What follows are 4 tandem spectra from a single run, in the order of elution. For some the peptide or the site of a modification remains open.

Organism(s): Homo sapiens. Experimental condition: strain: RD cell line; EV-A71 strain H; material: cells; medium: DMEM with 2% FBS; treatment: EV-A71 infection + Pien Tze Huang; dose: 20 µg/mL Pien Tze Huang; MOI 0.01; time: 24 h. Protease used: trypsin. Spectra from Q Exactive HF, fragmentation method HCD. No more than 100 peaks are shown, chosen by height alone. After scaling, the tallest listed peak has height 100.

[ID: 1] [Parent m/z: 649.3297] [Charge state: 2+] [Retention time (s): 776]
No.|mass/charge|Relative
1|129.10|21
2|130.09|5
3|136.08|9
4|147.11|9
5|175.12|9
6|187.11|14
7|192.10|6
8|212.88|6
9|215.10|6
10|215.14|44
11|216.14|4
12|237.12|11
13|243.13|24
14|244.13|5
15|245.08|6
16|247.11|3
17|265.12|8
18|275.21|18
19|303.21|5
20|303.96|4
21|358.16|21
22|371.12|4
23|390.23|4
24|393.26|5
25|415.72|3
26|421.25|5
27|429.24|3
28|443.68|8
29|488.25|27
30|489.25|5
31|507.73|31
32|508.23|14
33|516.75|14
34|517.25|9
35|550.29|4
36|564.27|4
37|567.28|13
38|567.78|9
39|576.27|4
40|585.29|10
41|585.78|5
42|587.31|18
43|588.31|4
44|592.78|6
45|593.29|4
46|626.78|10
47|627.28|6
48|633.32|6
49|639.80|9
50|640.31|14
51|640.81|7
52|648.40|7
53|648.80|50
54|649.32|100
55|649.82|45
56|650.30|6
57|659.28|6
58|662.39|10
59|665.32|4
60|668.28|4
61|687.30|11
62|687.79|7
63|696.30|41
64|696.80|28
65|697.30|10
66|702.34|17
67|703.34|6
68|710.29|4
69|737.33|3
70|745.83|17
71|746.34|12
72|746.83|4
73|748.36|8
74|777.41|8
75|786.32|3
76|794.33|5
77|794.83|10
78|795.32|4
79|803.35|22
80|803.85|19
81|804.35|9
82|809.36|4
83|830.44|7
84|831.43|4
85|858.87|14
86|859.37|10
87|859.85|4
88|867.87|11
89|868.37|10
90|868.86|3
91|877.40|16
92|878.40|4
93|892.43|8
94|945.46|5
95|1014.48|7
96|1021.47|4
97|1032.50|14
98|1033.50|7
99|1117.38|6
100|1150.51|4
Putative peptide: LGIHEDSQN(+0.98)RK
Confidence: 98%
PTMs: deamidation on N9
Source protein: Heat shock protein HSP 90-alpha (HSP90AA1, P07900)
Neutral mass: 1296.645 Da
Annotation: {"507.73": "y8++", "129.10": "y1-H2O", "877.40": "y7", "640.31": "precursor-H2O++", "508.23": "y8++ isotope", "567.28": "b10-H2O++", "147.11": "y1", "567.78": "b10-H2O++ isotope", "748.36": "y6", "640.81": "precursor-H2O++ isotope", "1014.48": "y8", "633.32": "y5", "592.78": "y10++", "303.21": "y2", "421.25": "b4", "130.09": "y1-NH3", "393.26": "a4", "878.40": "y7 isotope", "550.29": "b5", "564.27": "y9++", "576.27": "b10++", "593.29": "y10++ isotope", "665.32": "b6"}

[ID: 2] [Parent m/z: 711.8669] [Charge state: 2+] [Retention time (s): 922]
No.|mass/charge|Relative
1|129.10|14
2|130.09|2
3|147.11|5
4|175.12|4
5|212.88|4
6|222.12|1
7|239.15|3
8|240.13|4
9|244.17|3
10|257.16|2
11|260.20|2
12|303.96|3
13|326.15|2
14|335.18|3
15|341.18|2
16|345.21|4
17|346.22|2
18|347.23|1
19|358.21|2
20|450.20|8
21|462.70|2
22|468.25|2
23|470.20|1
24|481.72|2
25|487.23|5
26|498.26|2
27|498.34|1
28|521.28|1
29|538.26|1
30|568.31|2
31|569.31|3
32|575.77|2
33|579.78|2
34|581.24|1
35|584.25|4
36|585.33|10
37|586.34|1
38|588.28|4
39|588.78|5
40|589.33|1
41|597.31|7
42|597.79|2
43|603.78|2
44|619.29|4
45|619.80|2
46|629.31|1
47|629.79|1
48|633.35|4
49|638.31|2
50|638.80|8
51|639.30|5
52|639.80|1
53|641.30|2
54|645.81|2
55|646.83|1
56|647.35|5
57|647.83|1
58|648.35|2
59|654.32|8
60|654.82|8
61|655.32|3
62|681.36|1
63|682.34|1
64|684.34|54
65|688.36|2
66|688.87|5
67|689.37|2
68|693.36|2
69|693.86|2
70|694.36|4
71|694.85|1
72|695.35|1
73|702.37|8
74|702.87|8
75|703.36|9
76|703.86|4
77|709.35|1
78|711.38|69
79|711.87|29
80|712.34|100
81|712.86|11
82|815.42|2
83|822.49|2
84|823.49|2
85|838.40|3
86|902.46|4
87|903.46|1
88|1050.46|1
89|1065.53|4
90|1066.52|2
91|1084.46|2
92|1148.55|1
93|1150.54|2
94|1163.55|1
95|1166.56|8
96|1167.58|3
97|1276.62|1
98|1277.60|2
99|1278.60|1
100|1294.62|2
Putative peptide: KQTYSTEPNNLK
Confidence: 99%
PTMs: none
Source protein: Large ribosomal subunit protein eL28 (RPL28, P46779)
Neutral mass: 1421.719 Da
Annotation: {"129.10": "y1-H2O", "585.33": "y5", "703.36": "precursor-NH3++", "638.80": "b11++", "702.87": "precursor-H2O++", "1166.56": "y10", "147.11": "y1", "639.30": "y11-NH3++", "703.86": "precursor-NH3++ isotope", "902.46": "y8", "240.13": "b2-NH3", "1065.53": "y9", "239.15": "b2-H2O", "838.40": "b7", "257.16": "b2", "1294.62": "y11", "341.18": "b3-NH3", "815.42": "y7", "130.09": "y1-NH3", "326.15": "internal PNN", "358.21": "b3", "568.31": "y5-NH3", "1277.60": "y11-NH3", "260.20": "y2", "639.80": "y11-NH3++ isotope", "1148.55": "y10-H2O", "586.34": "y5 isotope", "1163.55": "b10", "709.35": "b6", "521.28": "b4", "1278.60": "y11-NH3 isotope", "1276.62": "b11", "903.46": "y8 isotope"}

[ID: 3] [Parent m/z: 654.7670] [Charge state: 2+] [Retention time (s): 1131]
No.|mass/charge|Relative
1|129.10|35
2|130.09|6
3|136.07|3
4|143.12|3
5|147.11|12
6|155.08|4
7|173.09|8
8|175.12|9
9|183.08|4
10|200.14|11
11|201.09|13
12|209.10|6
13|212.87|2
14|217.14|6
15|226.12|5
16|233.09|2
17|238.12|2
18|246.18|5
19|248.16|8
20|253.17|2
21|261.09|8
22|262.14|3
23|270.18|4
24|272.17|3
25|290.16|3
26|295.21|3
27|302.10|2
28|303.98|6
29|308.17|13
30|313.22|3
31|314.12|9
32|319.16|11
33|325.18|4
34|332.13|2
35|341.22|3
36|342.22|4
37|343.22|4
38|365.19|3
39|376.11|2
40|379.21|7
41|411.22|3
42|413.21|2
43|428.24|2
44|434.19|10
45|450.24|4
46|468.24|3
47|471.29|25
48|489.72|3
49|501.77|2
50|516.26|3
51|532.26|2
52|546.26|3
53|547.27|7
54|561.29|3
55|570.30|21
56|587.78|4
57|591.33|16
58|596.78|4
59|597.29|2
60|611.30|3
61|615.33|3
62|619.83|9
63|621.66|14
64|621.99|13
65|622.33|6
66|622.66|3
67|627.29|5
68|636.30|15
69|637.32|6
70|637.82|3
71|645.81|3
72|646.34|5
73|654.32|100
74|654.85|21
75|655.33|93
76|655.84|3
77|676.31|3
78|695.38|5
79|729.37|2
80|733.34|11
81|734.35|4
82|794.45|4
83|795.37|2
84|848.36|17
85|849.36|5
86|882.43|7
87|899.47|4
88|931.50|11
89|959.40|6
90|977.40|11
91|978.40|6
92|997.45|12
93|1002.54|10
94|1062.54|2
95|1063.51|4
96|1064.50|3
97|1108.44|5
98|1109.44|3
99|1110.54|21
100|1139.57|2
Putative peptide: EAMEDGEIDGN(+0.98)K
Confidence: 99%
PTMs: deamidation on N11
Source protein: Nucleolin (NCL, P19338)
Neutral mass: 1307.519 Da
Annotation: {"129.10": "y1-H2O", "848.36": "y8", "201.09": "b2", "147.11": "y1", "319.16": "y3", "977.40": "y9", "733.34": "y7", "434.19": "y4", "314.12": "b3-H2O", "173.09": "a2", "547.27": "y5", "978.40": "y9 isotope", "959.40": "y9-H2O", "130.09": "y1-NH3", "1108.44": "y10", "849.36": "y8 isotope", "183.08": "b2-H2O", "262.14": "y2", "676.31": "y6", "1109.44": "y10 isotope", "302.10": "internal EDG", "332.13": "b3"}

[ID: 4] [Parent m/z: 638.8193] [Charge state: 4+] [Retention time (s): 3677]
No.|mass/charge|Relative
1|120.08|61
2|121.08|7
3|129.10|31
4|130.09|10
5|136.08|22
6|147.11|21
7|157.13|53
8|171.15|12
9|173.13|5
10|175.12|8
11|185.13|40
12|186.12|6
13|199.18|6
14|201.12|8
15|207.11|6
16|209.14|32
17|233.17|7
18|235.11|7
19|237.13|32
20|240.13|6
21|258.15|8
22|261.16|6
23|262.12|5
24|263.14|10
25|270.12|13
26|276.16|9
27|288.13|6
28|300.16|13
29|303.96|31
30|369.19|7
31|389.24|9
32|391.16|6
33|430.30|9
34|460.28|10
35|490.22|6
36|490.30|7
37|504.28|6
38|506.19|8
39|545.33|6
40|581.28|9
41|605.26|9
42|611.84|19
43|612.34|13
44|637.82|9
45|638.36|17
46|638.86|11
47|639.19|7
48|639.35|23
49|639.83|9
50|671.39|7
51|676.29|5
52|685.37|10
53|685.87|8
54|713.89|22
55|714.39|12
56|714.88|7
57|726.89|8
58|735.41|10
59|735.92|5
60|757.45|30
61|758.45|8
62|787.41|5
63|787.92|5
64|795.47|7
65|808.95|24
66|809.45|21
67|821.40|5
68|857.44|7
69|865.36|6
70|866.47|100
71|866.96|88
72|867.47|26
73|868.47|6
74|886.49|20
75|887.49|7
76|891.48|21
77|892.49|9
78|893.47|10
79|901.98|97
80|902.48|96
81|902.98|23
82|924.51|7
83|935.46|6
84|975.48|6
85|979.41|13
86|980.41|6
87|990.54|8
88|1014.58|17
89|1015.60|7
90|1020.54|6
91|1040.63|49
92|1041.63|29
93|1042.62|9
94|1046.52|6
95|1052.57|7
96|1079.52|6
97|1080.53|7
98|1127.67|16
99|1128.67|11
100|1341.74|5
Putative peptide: KN(+0.98)NFSDTGNFGFGIQEHIDLGIK
Confidence: 55%
Next best: KNN(+0.98)FSDTGNFGFGIQEHIDLGIK 40%
Source protein: Large ribosomal subunit protein uL5 (RPL11, P62913)
Neutral mass: 2551.248 Da
Annotation for the leading candidate: {"120.08": "F immonium", "129.10": "y1-H2O", "713.89": "y13++", "147.11": "y1", "611.84": "y11++", "612.34": "y11++ isotope", "979.41": "b9", "714.39": "y13++ isotope", "130.09": "y1-NH3", "685.37": "y12++", "430.30": "y4", "389.24": "y7-H2O++", "685.87": "y12++ isotope", "1052.57": "y9", "121.08": "F immonium isotope", "795.47": "y7", "924.51": "y8", "980.41": "b9 isotope", "865.36": "b8", "545.33": "y5", "787.92": "y14++ isotope", "787.41": "y14++"}